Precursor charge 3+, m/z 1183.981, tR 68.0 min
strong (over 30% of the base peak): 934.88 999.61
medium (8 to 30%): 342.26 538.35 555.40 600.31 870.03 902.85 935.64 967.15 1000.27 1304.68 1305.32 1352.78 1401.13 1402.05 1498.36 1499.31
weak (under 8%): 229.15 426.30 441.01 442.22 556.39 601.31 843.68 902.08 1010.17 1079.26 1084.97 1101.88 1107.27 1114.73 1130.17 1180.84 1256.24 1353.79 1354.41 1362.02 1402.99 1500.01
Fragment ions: 442.22 -> b4, 538.35 -> b5-NH3, 555.40 -> b5, 556.39 -> b5 isotope, 600.31 -> y5, 601.31 -> y5 isotope, 843.68 -> y7, 870.03 -> y24³⁺, 934.88 -> y26³⁺, 967.15 -> y27³⁺, 999.61 -> y28³⁺, 1304.68 -> y24²⁺, 1352.78 -> y25²⁺, 1354.41 -> b26²⁺, 1401.13 -> y26²⁺, 1498.36 -> y28²⁺
Sequences that fit:
1) VNPMIPPPPPPPPLPPPQHITGPKPLQDPEVQK, tentative, 60%
2) another sequence or form, tentative, 40%
Observed mass: 3548.921 Da

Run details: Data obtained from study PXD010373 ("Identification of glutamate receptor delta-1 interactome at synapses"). Taxon: Mus musculus. The digesting enzyme was trypsin. Tandem mass spectra were obtained on Orbitrap Fusion Lumos by means of HCD fragmentation. The fragment scans are low resolution (about ±0.5 m/z).